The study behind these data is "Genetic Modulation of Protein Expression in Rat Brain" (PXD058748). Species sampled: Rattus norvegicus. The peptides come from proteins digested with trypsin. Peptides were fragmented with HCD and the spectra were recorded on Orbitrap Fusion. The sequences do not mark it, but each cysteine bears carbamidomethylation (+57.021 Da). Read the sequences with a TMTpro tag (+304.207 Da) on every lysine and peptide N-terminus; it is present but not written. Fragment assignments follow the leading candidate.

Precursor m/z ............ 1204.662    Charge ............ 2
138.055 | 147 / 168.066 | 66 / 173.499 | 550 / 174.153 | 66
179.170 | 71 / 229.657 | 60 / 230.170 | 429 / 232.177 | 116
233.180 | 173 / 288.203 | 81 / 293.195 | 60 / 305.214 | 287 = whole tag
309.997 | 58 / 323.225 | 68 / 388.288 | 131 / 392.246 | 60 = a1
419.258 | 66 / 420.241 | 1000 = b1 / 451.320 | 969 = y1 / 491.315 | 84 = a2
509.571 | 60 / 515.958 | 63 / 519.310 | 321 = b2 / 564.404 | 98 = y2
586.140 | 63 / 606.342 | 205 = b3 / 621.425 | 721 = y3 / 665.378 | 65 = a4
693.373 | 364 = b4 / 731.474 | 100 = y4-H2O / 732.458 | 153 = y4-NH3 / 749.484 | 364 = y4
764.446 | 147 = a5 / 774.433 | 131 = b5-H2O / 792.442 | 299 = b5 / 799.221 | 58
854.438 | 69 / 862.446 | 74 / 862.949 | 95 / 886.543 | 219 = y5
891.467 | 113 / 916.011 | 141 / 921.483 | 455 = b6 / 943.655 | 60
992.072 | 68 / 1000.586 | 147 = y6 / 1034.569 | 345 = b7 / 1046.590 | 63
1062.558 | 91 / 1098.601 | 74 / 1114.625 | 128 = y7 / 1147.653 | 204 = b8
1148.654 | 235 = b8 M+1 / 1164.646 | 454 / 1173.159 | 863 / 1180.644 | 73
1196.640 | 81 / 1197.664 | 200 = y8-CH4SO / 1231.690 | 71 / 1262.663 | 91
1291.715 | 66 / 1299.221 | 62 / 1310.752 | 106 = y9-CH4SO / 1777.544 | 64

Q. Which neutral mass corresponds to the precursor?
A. Subtract 1.00728 from the m/z and multiply the result by 2: 2407.309 Da.

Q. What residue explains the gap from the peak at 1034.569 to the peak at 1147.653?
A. The observed gap, 113.084, agrees with the residue mass of leucine or isoleucine (L/I), 113.084.

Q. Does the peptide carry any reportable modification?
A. Yes. To be listed: oxidation on M9.

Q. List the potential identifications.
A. DVSSVELLM[+15.9949]NNHQGIK (99%)

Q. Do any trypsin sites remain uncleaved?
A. None.